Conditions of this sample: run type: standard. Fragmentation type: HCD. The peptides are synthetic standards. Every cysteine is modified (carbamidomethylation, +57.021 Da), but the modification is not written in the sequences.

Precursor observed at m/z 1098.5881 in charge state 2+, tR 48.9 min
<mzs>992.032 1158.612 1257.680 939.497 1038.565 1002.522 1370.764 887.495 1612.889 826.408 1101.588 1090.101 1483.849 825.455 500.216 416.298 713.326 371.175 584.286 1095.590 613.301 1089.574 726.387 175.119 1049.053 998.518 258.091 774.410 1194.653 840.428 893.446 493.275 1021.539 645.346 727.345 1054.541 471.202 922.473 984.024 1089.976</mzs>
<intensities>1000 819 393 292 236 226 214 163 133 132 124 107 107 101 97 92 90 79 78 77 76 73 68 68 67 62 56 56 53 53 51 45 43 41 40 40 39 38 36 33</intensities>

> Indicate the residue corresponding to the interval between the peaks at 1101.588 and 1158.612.
They sit 57.024 apart, and that matches glycine (G) (residue mass 57.021).

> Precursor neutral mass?
Applying (m/z − 1.00728) × 2 yields 2195.162 Da.

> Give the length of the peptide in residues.
Peptide length = 19 residues.

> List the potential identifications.
VNPCIELLVGVDINEDKLR (very strong)

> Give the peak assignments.
y17^2 (992.032), y10 (1158.612), y11 (1257.680), b8 (939.497), b9 (1038.565), y8 (1002.522), y12 (1370.764), y7 (887.495), y14 (1612.889), b7 (826.408), y9 (1101.588), y13 (1483.849), int. PCIE (500.216), y3 (416.298), b6 (713.326), int. PCI (371.175), b5 (584.286), b10 (1095.590), int. PCIEL (613.301), parent-H2O^2 (1089.574), int. PCIELL (726.387), y1 (175.119), y18^2 (1049.053), int. PC (258.091), y6 (774.410), b11 (1194.653), b9-NH3 (1021.539), b4 (471.202), b8-NH3 (922.473)

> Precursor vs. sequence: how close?
The theoretical m/z is 1098.5883, which gives an error of -0.2 ppm.